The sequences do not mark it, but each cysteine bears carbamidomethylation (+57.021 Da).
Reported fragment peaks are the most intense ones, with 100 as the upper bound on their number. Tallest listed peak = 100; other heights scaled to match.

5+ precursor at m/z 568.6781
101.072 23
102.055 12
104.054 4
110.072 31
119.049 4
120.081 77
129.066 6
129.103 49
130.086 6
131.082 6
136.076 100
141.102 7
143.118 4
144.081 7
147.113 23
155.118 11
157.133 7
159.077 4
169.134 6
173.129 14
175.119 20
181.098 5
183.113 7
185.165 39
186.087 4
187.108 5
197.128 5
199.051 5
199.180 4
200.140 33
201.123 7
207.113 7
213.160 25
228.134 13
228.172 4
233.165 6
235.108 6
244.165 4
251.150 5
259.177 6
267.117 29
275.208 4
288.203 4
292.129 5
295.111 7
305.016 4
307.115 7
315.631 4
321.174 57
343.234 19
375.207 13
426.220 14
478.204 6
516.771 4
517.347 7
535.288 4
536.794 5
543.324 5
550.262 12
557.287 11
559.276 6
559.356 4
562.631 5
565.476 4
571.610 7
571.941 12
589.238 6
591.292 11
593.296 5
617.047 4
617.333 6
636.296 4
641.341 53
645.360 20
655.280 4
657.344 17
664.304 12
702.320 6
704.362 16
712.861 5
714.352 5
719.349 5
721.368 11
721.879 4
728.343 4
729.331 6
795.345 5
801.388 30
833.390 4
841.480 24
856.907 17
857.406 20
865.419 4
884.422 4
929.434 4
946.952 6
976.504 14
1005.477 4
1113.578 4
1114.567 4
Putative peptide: NLQPHDAGLYQCQSLHGSEADTLRK via the M+1 peak (0.90)
Chemical formula: C119H188N38O41S
Calculated monoisotopic mass: 2837.3515 Da
Explained intensity: 38%
Bond coverage: 11 of 24
Taxon: Homo sapiens
Observed mass: 2838.354 Da (M+1 peak)
Interpreted peaks: 101.07 is immonium Q, 102.06 is immonium E, 110.07 is immonium H, 129.10 is y1-H2O+, 130.09 is y1-NH3+, 136.08 is immonium Y, 147.11 is y1+, 200.14 is a2+, 228.13 is b2+, 259.18 is y4++, 478.20 is int QPHD, 517.35 is y4+, 557.29 is y10++, 591.29 is int PHDAGL, 657.34 is y12++, 712.86 is y13-NH3++, 721.37 is y13++, 801.39 is y14++, 833.39 is b8+, 856.91 is y15-NH3++, 857.41 is y15-NH3++ M+1, 865.42 is y15++, 946.95 is y16++, 976.50 is y9+

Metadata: Sample source (organism): Homo sapiens. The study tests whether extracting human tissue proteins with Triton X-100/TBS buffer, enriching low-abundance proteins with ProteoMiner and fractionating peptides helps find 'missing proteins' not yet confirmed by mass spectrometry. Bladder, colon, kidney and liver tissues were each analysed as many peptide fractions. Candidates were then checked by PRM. Experimental condition: material: bladder tissue; method: LC-MS/MS, Q Exactive HF. For digestion, trypsin was used. Which fragmentation method? HCD.